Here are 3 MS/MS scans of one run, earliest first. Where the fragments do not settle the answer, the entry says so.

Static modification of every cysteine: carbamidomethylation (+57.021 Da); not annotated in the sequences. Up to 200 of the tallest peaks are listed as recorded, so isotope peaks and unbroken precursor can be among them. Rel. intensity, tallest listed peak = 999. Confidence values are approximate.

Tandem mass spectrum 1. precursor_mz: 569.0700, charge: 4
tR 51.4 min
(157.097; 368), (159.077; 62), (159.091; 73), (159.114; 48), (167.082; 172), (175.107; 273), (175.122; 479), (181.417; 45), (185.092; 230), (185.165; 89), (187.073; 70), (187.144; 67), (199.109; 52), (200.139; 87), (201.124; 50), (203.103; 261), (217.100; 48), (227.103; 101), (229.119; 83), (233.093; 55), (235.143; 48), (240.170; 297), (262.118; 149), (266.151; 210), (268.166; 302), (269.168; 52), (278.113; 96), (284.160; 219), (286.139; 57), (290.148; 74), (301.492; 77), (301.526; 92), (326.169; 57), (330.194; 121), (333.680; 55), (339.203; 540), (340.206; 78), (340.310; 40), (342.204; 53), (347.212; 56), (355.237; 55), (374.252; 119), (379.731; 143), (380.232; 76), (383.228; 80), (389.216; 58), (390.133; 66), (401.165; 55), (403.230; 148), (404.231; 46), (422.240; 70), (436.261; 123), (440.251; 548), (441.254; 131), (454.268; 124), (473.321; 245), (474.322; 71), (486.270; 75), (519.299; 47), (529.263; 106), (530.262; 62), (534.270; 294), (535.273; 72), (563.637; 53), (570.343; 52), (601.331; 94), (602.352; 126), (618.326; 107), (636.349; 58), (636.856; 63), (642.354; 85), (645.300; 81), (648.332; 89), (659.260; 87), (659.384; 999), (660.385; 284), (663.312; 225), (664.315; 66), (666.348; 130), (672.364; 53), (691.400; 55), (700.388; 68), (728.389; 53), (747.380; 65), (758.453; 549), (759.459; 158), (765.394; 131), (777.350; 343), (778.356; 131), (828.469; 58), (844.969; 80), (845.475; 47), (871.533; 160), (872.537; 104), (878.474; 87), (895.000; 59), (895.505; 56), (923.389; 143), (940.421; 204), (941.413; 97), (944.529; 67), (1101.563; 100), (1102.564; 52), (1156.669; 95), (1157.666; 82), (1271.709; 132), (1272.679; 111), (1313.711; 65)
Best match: no reliable match
Observed mass: 2272.251 Da

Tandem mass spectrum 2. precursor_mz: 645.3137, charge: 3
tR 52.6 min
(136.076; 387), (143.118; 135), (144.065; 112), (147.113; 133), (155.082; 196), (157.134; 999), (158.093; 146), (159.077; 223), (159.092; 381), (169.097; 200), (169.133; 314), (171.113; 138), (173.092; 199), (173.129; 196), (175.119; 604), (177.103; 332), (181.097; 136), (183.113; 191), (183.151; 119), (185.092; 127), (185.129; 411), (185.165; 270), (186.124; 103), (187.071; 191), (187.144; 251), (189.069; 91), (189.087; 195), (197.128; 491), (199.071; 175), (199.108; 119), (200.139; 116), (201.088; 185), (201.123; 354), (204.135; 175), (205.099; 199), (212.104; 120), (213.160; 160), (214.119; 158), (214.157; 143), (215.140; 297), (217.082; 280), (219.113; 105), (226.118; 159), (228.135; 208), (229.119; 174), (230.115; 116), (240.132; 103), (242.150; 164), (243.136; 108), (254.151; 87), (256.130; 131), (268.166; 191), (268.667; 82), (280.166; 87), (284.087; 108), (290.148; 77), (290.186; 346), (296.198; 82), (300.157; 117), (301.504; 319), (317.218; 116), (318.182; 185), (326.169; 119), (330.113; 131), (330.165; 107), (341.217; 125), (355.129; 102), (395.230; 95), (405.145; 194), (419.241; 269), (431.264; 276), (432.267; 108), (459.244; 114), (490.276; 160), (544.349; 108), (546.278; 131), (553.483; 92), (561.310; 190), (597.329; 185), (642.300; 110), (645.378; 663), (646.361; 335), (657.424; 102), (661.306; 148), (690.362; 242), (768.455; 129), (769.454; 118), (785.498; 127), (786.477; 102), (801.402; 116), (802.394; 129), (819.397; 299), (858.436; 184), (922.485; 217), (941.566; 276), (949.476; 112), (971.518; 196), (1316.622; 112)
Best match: unassigned
Observed mass: 1932.919 Da
Part of the spectrum fits: DTMGVQLINLGK [z=2] - y1 147.11, y2 204.14, b2 217.08, y3 317.22, b4 405.15, y4 431.26, y5 544.35, b8 858.44

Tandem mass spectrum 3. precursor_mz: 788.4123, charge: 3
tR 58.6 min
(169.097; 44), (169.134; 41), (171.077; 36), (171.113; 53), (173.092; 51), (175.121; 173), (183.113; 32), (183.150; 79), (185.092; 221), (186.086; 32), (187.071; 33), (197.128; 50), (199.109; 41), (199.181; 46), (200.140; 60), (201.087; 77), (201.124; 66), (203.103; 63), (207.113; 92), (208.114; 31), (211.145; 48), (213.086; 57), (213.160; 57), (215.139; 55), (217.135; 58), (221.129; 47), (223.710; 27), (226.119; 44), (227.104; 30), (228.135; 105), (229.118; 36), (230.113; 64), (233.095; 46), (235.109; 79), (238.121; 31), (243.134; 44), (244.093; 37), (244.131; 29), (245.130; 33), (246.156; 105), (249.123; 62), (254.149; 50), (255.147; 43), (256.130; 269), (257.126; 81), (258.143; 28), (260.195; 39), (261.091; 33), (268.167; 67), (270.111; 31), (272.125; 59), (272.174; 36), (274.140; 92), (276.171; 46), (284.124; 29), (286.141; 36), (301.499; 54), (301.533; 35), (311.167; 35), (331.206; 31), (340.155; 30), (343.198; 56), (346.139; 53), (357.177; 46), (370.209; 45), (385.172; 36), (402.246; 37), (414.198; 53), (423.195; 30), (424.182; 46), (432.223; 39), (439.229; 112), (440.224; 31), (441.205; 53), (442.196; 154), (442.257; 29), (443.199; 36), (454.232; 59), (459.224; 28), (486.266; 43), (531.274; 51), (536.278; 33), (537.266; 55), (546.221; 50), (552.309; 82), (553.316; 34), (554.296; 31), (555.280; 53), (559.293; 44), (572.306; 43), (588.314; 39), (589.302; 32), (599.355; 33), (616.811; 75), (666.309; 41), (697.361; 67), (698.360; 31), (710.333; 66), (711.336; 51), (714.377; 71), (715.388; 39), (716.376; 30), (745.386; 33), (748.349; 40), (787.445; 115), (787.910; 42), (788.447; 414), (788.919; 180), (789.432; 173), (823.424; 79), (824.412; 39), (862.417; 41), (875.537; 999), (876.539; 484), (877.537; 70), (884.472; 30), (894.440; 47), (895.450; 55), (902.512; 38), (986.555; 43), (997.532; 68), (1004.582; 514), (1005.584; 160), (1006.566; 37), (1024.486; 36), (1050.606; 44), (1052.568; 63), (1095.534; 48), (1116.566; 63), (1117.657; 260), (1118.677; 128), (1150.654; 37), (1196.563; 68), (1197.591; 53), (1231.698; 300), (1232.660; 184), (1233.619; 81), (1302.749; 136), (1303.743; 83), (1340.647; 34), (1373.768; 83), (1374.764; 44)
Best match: unidentified
Observed mass: 2362.215 Da
Part of the spectrum fits: TTAANLEPLLLTYR [z=2] - y1 175.12, b2 203.10, b3 274.14, y3 439.23, b6 572.31, y7 875.54, y8 1004.58, y9 1117.66, y10 1231.70, y11 1302.75

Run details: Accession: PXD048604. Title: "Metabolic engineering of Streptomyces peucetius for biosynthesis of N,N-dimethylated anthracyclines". Taxonomy: Streptomyces peucetius subsp. caesius. Biomass lysed in SDS buffer, chloroform-methanol precipitation, RapiGest, DTT/iodoacetamide, trypsin digestion, StageTip C18 desalting; nanoLC (HSS T3 C18) on Q Exactive HF, positive DDA, MaxQuant LFQ. The protein sample was treated with trypsin for digestion. Fragmentation by HCD; spectra measured on Q Exactive HF.